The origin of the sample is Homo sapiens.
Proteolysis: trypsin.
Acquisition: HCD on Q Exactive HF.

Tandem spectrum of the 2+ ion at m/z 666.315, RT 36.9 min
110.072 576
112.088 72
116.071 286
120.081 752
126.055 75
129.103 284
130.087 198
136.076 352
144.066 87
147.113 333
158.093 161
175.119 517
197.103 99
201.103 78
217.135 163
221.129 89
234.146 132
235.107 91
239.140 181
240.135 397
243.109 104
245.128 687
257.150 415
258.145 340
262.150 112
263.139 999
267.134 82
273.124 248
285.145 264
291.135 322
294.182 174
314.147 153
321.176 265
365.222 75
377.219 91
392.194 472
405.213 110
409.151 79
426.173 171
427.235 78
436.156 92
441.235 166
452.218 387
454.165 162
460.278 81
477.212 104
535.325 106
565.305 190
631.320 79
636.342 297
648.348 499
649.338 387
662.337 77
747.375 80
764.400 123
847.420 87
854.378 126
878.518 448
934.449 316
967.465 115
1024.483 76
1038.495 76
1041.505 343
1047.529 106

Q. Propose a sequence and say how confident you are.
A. [Acetyl]-TFYNQAIMSSK
Certainty: highly likely, 85%

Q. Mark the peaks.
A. 263.139 -> a2, 120.081 -> F immonium, 452.218 -> y4, 136.076 -> Y immonium, 1041.505 -> y9, 147.113 -> y1, 291.135 -> b2, 636.342 -> y6, 116.071 -> a1, 129.103 -> y1-H2O, 321.176 -> y3, 273.124 -> b2-H2O, 130.087 -> y1-NH3, 565.305 -> y5, 314.147 -> internal-NQA, 234.146 -> y2, 764.400 -> y7, 477.212 -> internal-YNQA, 144.066 -> b1, 747.375 -> y7-NH3, 1024.483 -> y9-NH3